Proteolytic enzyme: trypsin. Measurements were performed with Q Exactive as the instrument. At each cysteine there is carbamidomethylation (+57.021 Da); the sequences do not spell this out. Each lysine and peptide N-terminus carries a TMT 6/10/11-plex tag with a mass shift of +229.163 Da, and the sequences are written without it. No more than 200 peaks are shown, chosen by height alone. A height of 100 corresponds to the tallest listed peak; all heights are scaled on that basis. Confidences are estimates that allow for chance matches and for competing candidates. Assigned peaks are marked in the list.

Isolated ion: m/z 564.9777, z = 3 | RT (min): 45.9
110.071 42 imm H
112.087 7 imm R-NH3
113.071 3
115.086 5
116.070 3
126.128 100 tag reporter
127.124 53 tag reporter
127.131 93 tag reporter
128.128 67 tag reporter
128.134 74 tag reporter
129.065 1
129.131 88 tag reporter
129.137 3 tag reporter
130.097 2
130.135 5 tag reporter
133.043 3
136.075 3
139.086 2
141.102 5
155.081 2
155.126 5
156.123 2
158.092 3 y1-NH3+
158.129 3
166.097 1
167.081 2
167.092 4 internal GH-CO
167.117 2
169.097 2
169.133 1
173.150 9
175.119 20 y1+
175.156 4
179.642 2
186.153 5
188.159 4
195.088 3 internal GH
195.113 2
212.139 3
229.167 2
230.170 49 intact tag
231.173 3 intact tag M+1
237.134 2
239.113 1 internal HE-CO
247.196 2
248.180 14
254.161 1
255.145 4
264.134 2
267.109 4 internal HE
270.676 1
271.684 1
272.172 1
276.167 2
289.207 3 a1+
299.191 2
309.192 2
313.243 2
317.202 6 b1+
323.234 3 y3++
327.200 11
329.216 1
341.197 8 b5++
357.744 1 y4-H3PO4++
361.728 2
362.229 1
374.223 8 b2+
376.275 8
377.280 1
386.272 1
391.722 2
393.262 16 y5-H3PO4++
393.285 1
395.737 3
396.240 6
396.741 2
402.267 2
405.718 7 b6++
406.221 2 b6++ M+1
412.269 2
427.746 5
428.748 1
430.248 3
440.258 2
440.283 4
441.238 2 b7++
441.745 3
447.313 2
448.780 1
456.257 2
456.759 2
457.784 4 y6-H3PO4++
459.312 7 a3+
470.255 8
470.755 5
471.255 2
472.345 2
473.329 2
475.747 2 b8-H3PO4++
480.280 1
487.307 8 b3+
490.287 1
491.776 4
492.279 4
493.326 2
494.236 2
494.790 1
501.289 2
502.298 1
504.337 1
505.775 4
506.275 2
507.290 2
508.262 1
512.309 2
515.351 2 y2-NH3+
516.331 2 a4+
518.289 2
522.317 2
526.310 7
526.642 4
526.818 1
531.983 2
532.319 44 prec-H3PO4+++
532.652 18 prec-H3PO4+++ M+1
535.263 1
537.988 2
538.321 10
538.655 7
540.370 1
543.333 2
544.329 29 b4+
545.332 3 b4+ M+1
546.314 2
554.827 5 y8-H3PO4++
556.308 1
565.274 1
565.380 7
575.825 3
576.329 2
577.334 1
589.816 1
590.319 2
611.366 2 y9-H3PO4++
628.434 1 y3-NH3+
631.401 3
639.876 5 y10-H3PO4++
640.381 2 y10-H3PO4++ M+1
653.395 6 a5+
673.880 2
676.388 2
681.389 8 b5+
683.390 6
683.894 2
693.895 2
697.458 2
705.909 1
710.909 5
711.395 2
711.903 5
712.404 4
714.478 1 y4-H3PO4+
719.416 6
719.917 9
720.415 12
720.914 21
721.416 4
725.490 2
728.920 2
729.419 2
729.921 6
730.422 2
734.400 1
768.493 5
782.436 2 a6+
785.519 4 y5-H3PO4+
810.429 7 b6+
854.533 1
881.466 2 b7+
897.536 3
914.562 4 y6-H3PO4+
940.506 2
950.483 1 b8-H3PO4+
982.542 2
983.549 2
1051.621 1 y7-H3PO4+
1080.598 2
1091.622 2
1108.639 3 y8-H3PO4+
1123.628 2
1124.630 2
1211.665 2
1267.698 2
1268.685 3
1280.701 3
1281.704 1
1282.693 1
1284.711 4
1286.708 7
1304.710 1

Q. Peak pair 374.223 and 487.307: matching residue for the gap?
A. The separation is 113.084, consistent with leucine or isoleucine (L/I) at residue mass 113.084.

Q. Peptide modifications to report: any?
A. Yes, this peptide carries phosphorylation on S8.

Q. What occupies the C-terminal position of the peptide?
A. Arginine (R).

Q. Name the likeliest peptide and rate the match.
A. SGIGHEAS(ph)LKR, very high, 99%

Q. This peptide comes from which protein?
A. G patch domain-containing protein 11 (GPATCH11, Q8N954), residues 134 to 144.

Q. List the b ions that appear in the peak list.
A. b1, b2, b3, b4, b5, b6 and b7.

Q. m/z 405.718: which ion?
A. m/z 405.718: b6++, the first 6 residues (SGIGHE), charge 2+.

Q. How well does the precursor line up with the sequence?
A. Theory gives m/z 564.9781; the error is then -0.8 ppm.